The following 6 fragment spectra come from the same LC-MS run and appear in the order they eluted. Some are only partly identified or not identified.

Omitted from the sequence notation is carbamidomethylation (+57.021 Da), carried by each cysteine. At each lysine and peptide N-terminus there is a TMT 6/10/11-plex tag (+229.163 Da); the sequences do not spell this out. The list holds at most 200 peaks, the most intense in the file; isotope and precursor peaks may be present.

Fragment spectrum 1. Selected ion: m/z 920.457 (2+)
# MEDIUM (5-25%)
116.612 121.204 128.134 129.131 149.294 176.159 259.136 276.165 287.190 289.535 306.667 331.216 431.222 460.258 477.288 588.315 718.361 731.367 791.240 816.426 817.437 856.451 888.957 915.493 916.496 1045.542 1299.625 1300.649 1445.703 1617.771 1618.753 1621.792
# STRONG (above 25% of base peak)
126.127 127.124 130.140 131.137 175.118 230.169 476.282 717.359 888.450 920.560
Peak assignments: 126.127 [tag reporter] | 127.124 [tag reporter] | 128.134 [tag reporter] | 129.131 [tag reporter] | 130.140 [tag reporter] | 131.137 [tag reporter] | 175.118 [y1] | 230.169 [whole tag] | 259.136 [y2-NH3] | 276.165 [y2] | 331.216 [b1] | 460.258 [b2] | 476.282 [y4] | 477.288 [y4 isotope] | 588.315 [b3] | 717.359 [b4] | 718.361 [b4 isotope] | 731.367 [y7-CH4SO] | 816.426 [b5] | 915.493 [b6] | 916.496 [b6 isotope] | 1299.625 [b10-CH4SO]
Peptide: TEQEVVEGM[Oxidation]DISTR at M+1 (high)

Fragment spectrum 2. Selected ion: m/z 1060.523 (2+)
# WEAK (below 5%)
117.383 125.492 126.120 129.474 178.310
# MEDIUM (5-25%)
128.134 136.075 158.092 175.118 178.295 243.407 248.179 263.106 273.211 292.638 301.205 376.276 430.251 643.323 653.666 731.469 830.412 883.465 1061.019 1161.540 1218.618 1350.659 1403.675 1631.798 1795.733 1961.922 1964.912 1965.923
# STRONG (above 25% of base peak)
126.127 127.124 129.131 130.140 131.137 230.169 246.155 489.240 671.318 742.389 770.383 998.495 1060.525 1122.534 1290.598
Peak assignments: 126.120 [tag reporter] | 126.127 [tag reporter] | 127.124 [tag reporter] | 128.134 [tag reporter] | 129.131 [tag reporter] | 130.140 [tag reporter] | 131.137 [tag reporter] | 136.075 [immonium Y] | 158.092 [y1-NH3] | 175.118 [y1] | 230.169 [whole tag] | 246.155 [y2] | 273.211 [a1] | 301.205 [b1] | 430.251 [b2] | 489.240 [y4] | 643.323 [a5] | 671.318 [b5] | 742.389 [a6] | 770.383 [b6] | 883.465 [b7] | 998.495 [b8] | 1122.534 [y9] | 1161.540 [b9] | 1290.598 [b10] | 1350.659 [y11] | 1403.675 [b11] | 1631.798 [b13]
Peptide: AEDGS[Dehydrated]VIDYELIDQDAR (low); or AED[Dehydrated]GSVIDYELIDQDAR (very low)
Same sequence; the site is what is uncertain.

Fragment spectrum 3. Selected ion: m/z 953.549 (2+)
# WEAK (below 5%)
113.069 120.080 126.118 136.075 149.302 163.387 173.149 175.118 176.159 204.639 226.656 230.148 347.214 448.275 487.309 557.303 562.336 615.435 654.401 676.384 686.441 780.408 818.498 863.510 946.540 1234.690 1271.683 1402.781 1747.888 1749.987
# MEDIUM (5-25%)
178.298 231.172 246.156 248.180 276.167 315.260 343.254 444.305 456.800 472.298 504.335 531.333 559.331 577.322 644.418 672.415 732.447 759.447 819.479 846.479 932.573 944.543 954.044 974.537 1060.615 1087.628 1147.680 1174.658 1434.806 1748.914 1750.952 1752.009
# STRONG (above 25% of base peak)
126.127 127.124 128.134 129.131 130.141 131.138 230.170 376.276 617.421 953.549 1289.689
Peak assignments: 126.118 [tag reporter] | 126.127 [tag reporter] | 127.124 [tag reporter] | 128.134 [tag reporter] | 129.131 [tag reporter] | 130.141 [tag reporter] | 131.138 [tag reporter] | 230.170 [whole tag] | 231.172 [whole tag isotope] | 315.260 [a1] | 343.254 [b1] | 376.276 [y1] | 444.305 [a2] | 472.298 [b2] | 487.309 [y2-NH3] | 504.335 [y2] | 531.333 [a3] | 559.331 [b3] | 617.421 [y3] | 644.418 [a4] | 654.401 [b4-H2O] | 672.415 [b4] | 732.447 [y4] | 759.447 [b5] | 819.479 [y5] | 846.479 [b6] | 932.573 [y6] | 944.543 [precursor-H2O^2+] | 946.540 [a7] | 953.549 [precursor^2+] | 954.044 [precursor^2+ isotope] | 974.537 [b7] | 1060.615 [y7] | 1087.628 [b8] | 1174.658 [b9] | 1234.690 [y9] | 1271.683 [b10-H2O] | 1289.689 [b10] | 1402.781 [b11] | 1434.806 [y11]
Peptide: IESLSSQLSN[Deamidated]LQK (high)

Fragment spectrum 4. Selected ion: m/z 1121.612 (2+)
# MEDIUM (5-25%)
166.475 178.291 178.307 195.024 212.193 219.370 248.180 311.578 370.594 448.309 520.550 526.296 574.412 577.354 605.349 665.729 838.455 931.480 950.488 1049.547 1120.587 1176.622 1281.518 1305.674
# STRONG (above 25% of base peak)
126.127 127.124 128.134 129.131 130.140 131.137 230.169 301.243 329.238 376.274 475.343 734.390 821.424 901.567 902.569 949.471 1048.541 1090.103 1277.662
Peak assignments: 126.127 [tag reporter] | 127.124 [tag reporter] | 128.134 [tag reporter] | 129.131 [tag reporter] | 130.140 [tag reporter] | 131.137 [tag reporter] | 230.169 [whole tag] | 301.243 [a1] | 329.238 [b1] | 376.274 [y1] | 448.309 [a2] | 475.343 [y2] | 574.412 [y3] | 577.354 [a3] | 605.349 [b3] | 734.390 [b4] | 821.424 [b5] | 901.567 [y6-CH4SO] | 902.569 [y6-CH4SO isotope] | 931.480 [b6-H2O] | 949.471 [b6] | 1048.541 [b7] | 1049.547 [b7 isotope] | 1277.662 [b10]
Peptide: VFEESQVAGTPM[Oxidation]FVVK (fairly high)

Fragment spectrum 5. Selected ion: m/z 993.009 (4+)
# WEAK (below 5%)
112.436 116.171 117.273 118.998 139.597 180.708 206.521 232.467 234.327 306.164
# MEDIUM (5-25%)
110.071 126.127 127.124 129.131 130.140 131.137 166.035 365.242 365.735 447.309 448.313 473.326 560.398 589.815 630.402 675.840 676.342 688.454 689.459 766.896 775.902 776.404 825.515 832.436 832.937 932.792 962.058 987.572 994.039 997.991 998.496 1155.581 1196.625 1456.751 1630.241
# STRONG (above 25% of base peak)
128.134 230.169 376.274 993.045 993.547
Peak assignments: 110.071 [immonium H] | 126.127 [tag reporter] | 127.124 [tag reporter] | 128.134 [tag reporter] | 129.131 [tag reporter] | 130.140 [tag reporter] | 131.137 [tag reporter] | 230.169 [whole tag] | 376.274 [y1] | 447.309 [y2] | 448.313 [y2 isotope] | 560.398 [y3] | 589.815 [b6^2+] | 675.840 [b8^2+] | 676.342 [b8^2+ isotope] | 688.454 [y4] | 689.459 [y4 isotope] | 766.896 [b10-H2O^2+] | 775.902 [b10^2+] | 776.404 [b10^2+ isotope] | 825.515 [y5] | 832.436 [b11^2+] | 832.937 [b11^2+ isotope]
Peptide: MMVDKDGDVTITNDGATILSMM[Oxidation]DVDHQIAK at M+1 (low); or MMVDKDGDVTITNDGATILSM[Oxidation]MDVDHQIAK at M+1 (very low)
Same sequence; the site is what is uncertain.

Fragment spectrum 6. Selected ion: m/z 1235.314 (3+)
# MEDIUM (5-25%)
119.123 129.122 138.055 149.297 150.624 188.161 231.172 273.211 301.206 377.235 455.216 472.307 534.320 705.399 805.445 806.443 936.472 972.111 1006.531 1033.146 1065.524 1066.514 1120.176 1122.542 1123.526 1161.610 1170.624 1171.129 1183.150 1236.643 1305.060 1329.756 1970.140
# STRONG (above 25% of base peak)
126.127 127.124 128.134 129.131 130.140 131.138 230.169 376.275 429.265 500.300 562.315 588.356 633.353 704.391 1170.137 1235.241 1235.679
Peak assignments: 126.127 [tag reporter] | 127.124 [tag reporter] | 128.134 [tag reporter] | 129.131 [tag reporter] | 130.140 [tag reporter] | 131.138 [tag reporter] | 230.169 [whole tag] | 231.172 [whole tag isotope] | 376.275 [y1] | 377.235 [b1] | 534.320 [a3] | 562.315 [b3] | 588.356 [y3] | 633.353 [b4] | 704.391 [b5] | 705.399 [b5 isotope] | 805.445 [b6] | 806.443 [b6 isotope] | 936.472 [b7] | 1006.531 [y7] | 1065.524 [b8] | 1122.542 [b9] | 1161.610 [y21-NH3^2+] | 1170.137 [y21^2+]
Peptide: FGQAATMEGIGAIGGTPPAFNRPAPGAEFAPN[Deamidated]K at M+2 (fairly high)

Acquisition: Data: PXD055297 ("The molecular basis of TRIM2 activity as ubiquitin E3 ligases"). Species in the dataset: Homo sapiens and Mus musculus. Lysis, reduction/alkylation, SP3 trypsin digestion, TMT isobaric labelling, pooling, offline high pH reversed-phase fractionation; nanoLC C18 with DDA on Orbitrap Fusion Lumos, positive mode. Experimental condition: method: TMT isobaric labelling, high pH reversed-phase fractionation, nanoLC-MS/MS DDA; fraction: fraction 3. Peptides were generated by digestion with trypsin. Method used for fragmentation: HCD.